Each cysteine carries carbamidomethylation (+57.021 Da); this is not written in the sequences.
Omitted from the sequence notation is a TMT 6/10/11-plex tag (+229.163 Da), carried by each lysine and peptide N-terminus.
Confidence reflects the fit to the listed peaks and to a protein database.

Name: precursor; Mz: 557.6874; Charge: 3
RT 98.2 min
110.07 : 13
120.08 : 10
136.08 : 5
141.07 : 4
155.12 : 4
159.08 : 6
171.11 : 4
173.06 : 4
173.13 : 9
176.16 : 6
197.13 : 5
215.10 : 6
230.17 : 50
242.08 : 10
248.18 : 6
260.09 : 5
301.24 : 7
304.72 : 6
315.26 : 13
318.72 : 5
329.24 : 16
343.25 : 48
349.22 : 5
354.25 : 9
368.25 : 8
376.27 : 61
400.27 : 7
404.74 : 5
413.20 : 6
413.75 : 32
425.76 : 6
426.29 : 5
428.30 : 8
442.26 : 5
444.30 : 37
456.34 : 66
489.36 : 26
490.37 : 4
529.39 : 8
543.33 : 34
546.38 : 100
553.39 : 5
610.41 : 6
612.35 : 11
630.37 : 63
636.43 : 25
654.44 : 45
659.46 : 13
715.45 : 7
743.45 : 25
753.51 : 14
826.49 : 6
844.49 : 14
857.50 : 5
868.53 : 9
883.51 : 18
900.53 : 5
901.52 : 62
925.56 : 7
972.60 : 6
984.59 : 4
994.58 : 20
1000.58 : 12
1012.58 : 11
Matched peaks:
  171.11 int. LG
  173.06 int. DG
  215.10 int. VD
  230.17 tag ion
  242.08 int. DGS-H2O
  260.09 int. DGS
  315.26 a(1)
  343.25 b(1)
  376.27 y(1)
  413.20 int. PTVD
  456.34 b(2)
  489.36 y(2)
  546.38 y(3)
  553.39 b(3)
  636.43 b(4)-H2O
  654.44 b(4)
  659.46 y(4)
  753.51 b(5)
  868.53 b(6)
  900.53 y(7)-H2O
  901.52 y(7)-NH3
  925.56 b(7)
  984.59 a(8)
  994.58 b(8)-H2O
  1000.58 y(8)-NH3
  1012.58 b(8)
Possible identities: {"ILPTVDGSLGLK": "99%"}
Elemental formula: C71[13C]8H137N15[15N]2O21
Monoisotopic mass: 1670.0384 Da

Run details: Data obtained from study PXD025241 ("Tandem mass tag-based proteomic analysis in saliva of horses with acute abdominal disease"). In terms of species, the sample is from Equus caballus. Conditions of this sample: material: saliva; mixed conditions: acute abdominal disease and healthy horses with pooled internal standard. Digestion enzyme: trypsin. The measurements were made on Q Exactive Plus.